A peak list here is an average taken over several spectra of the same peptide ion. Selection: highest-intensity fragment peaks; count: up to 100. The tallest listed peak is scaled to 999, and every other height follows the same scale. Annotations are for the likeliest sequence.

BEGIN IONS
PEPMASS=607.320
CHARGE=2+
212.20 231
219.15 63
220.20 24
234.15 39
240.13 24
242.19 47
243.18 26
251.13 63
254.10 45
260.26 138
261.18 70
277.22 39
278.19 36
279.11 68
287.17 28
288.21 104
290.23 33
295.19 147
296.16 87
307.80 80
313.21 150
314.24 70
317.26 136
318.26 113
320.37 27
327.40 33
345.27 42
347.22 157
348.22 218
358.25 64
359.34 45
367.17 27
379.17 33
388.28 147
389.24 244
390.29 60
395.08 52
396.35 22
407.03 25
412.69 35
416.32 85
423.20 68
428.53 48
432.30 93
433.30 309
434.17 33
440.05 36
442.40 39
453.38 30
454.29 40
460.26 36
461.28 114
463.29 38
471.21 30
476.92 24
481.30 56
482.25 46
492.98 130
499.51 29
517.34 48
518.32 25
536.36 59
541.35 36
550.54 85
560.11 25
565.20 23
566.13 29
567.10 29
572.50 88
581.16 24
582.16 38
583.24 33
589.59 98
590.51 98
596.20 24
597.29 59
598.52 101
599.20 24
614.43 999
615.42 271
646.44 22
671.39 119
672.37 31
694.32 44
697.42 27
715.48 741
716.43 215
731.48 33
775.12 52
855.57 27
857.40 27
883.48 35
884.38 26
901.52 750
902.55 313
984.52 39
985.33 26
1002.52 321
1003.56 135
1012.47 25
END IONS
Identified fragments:
* 212.20 = b2
* 288.21 = y2
* 295.19 = b3-H2O
* 313.21 = b3
* 345.27 = y3
* 416.32 = y4
* 481.30 = b4-H2O
* 492.98 = y9-H2O(2+)
* 517.34 = y5
* 550.54 = y10(2+)
* 598.52 = precursor-H2O(2+)
* 614.43 = y6
* 615.42 = y6 13C
* 715.48 = y7
* 716.43 = y7 13C
* 883.48 = y8-H2O
* 901.52 = y8
* 902.55 = y8 13C
* 1002.52 = y9
* 1003.56 = y9 13C
Top candidate: NPTWTPTAGIR - 99%
Formula: C54H84N16O16; Matched intensity: 52%; Bond coverage: 9 of 10; Protein: Probable L,D-transpeptidase YnhG (ynhG, P76193); Taxon: Escherichia coli; Order not fixed by the main ion series: I10-R11

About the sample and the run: Sample origin: Escherichia coli. Fragmentation was done with HCD. Expect fragment mass errors of up to 0.5 m/z.